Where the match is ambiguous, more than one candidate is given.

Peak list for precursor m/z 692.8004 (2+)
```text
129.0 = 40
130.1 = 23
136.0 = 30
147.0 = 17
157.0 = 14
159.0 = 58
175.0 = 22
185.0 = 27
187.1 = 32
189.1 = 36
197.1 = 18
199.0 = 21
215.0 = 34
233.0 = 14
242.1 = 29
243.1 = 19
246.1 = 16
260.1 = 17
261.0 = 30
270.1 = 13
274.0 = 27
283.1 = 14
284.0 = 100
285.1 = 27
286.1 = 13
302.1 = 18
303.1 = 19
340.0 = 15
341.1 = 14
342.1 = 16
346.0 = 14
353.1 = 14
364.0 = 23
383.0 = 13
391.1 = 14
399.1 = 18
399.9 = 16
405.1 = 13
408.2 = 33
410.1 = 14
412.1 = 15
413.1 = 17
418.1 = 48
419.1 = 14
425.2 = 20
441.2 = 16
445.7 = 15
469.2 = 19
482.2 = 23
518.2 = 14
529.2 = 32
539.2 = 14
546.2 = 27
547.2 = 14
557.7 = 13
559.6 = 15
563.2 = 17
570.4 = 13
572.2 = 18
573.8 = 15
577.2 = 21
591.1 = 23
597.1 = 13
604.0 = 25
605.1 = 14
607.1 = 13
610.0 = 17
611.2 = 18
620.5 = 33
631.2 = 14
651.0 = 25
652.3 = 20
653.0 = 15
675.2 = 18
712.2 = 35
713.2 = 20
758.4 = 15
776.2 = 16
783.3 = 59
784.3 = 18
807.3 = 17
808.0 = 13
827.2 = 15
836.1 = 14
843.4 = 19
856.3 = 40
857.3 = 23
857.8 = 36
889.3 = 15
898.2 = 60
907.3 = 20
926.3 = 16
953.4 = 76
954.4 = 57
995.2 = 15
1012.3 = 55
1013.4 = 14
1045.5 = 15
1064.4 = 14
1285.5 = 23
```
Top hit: VSWNDATEFC(cam)R
Chance of being right: 0.99
Modifications: carbamidomethylation on C10 | Mass error: -1.1 ppm | Bonds covered: 9 of 10 | Precursor neutral mass: 1383.586 Da
Fragment matches:
m/z 175.0: y1
m/z 482.2: y3
m/z 611.2: y4
m/z 712.2: y5
m/z 783.3: y6
m/z 898.2: y7
m/z 1012.3: y8
m/z 1285.5: y10
m/z 187.1: b2
m/z 469.2: b4-H2O
m/z 713.2: y5 isotope
m/z 784.3: y6 isotope
m/z 1013.4: y8 isotope

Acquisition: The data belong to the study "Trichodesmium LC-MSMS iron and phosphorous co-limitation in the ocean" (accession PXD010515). The sample was sourced from Trichodesmium erythraeum IMS101. Protein digestion was performed with trypsin. The instrument in this experiment was Orbitrap Fusion. Fragment m/z values are accurate only to about 0.5.